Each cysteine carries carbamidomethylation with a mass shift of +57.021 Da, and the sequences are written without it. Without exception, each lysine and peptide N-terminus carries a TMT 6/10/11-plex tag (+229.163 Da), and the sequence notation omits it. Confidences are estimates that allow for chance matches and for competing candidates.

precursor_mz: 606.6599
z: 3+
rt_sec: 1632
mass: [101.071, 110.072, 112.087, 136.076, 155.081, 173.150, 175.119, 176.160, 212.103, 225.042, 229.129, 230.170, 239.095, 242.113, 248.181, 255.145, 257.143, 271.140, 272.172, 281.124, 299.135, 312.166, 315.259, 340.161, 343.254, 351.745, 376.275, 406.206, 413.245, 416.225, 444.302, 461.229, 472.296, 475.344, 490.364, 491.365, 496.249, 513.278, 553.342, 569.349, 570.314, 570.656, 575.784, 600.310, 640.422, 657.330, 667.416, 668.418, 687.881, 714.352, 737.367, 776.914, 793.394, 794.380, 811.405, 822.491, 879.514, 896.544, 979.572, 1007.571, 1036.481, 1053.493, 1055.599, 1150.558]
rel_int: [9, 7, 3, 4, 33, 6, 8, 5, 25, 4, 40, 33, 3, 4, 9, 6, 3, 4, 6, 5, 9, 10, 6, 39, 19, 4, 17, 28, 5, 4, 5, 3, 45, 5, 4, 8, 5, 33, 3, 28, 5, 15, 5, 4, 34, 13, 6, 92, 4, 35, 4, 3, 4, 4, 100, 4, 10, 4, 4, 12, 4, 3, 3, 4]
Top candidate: LEPVPGGQPGGSPGSPR
Est. probability: 99%
Modifications: only the fixed ones
Molecular formula: C76[13C]4H129N22[15N]O25
Monoisotopic mass: 1816.9635 Da
Precursor error: -3.1 ppm
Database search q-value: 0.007
Protein match: Trypsin-like serine protease (C7EYE2)
Residues: 39-55
Observed mass: 1816.958 Da
Matched peaks: 101.071 immonium Q; 112.087 immonium R-NH3; 155.081 internal PG; 175.119 y_1; 212.103 internal PGG; 230.170 whole tag; 242.113 internal GSP; 255.145 y_2-NH3; 257.143 y_5^2; 272.172 y_2; 299.135 internal PGGS; 315.259 a_1; 340.161 internal PGGQ; 343.254 b_1; 406.206 y_9^2; 416.225 y_4; 444.302 a_2; 461.229 y_10-H2O^2; 472.296 b_2; 496.249 y_5-NH3; 513.278 y_5; 569.349 b_3; 575.784 y_13^2; 600.310 y_6; 640.422 a_4; 657.330 y_7; 668.418 b_4; 714.352 y_8; 793.394 y_9-H2O; 794.380 y_9-NH3; 811.405 y_9; 822.491 b_6; 879.514 b_7; 979.572 a_8; 1007.571 b_8; 1036.481 y_12-NH3; 1150.558 y_13

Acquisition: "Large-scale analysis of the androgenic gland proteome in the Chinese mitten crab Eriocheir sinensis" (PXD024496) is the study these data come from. The material is from Eriocheir sinensis. The sample: material: androgenic gland. The protein sample was treated with trypsin for digestion. Mass spectrometer: Q Exactive HF. Fragmentation method: HCD.